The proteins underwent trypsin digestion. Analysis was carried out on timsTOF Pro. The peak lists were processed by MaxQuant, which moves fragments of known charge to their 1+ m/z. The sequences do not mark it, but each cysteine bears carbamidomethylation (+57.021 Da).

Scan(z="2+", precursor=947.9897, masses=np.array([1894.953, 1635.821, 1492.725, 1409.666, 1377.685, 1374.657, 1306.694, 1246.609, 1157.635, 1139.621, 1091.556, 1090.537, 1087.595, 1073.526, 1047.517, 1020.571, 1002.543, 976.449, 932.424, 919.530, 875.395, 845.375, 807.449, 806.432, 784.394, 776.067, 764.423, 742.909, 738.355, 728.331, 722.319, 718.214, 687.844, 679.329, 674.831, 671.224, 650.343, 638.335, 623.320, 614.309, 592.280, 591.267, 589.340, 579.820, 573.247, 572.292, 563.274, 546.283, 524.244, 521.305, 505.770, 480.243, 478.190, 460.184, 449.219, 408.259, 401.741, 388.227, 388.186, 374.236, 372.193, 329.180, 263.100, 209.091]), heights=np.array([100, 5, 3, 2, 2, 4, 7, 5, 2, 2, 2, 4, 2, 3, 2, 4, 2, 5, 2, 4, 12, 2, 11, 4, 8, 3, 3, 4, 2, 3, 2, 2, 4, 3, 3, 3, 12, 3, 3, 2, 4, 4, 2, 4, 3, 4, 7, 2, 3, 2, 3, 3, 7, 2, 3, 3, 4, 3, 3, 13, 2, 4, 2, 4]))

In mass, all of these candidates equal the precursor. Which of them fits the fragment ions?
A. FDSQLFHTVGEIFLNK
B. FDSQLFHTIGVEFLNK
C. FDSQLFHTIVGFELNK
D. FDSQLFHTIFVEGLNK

B, peptide FDSQLFHTIGVEFLNK. Matched b and y ions by option: 13 for A, 16 for B, 13 for C and 11 for D.

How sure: 99%
Fragment matches: {"y3": 374.236, "y4": 521.305, "y5": 650.343, "y7": 806.432, "y8": 919.530, "y9": 1020.571, "y10": 1157.635, "b2": 263.100, "b4": 478.190, "b5": 591.267, "b6": 738.355, "b7": 875.395, "b8": 976.449, "b11++": 623.320, "b12": 1374.657, "b12++": 687.844, "y9-H2O": 1002.543, "y10-H2O": 1139.621, "y13-H2O++": 764.423, "b4-H2O": 460.184, "b11-H2O++": 614.309, "b12-NH3++": 679.329, "p": 1894.953, "int(SQL)": 329.180}